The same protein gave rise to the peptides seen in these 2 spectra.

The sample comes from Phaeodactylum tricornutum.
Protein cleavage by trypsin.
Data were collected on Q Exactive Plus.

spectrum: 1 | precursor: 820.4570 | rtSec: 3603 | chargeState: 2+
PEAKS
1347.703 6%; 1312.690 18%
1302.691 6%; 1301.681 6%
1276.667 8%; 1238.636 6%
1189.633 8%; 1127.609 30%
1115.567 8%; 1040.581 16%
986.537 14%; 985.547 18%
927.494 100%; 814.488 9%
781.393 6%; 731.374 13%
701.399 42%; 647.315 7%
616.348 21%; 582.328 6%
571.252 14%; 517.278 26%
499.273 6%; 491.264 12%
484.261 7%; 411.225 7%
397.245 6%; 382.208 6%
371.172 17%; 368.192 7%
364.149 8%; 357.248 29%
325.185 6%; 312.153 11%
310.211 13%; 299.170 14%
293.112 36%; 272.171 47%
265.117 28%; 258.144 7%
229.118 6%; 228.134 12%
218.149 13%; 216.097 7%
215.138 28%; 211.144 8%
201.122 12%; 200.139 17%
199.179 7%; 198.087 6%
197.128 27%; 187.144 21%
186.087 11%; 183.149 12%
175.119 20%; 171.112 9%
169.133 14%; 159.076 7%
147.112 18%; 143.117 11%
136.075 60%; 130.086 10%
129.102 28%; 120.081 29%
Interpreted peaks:
129.102: y1-H2O
130.086: y1-NH3
147.112: y1
187.144: a2
197.128: b2-H2O
215.138: b2
299.170: LGQ internal
310.211: b3-H2O
312.153: PVD internal
357.248: y3
371.172: C[Carbamidomethyl]PI internal
397.245: SLPV internal
411.225: PVDV internal
517.278: y4
571.252: PVDVC[Carbamidomethyl] internal
582.328: b6-H2O
616.348: y5
731.374: y6
927.494: y8
1040.581: y9
1127.609: y10
1238.636: y11-NH3
1312.690: y12
Call: LTLGQSLPVDVC[Carbamidomethyl]PIK
Estimated probability: 0.99

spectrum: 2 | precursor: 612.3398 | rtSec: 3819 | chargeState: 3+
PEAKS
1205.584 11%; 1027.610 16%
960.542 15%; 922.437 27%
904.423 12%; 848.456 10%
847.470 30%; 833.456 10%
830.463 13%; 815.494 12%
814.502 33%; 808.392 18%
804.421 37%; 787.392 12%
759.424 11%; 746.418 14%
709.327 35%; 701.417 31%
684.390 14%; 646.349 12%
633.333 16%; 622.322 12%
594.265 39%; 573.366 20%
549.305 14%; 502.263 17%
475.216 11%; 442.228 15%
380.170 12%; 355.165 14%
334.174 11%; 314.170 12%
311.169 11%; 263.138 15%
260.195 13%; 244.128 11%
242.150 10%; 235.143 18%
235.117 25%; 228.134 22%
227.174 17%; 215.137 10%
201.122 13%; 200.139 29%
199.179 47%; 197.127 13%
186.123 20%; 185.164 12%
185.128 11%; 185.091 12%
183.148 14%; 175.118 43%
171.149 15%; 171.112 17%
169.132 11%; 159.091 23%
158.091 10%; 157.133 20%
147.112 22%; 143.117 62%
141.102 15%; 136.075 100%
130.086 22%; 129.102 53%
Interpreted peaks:
129.102: y1-H2O
130.086: y1-NH3
136.075: imm. Y
147.112: y1
235.117: b2
260.195: y2
311.169: PVN internal
314.170: AEL internal
355.165: b6²⁺
380.170: b3-H2O
442.228: IQAE internal
475.216: PYVD internal
573.366: y5
594.265: b5-H2O
684.390: y6-NH3
701.417: y6
709.327: b6
808.392: b7
814.502: y7
904.423: b8-H2O
922.437: b8
1027.610: y9
Call: HPYVDPVNVIQAELLK
Estimated probability: 0.99

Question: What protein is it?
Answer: phosphoenolpyruvate carboxylase (ptpepc1, F1SXA1).

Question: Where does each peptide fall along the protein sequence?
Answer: LTLGQSLPVDVCPIK (312-326), HPYVDPVNVIQAELLK (947-962).

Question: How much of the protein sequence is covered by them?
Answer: Residue count: 31 covered of 1003 total (3%).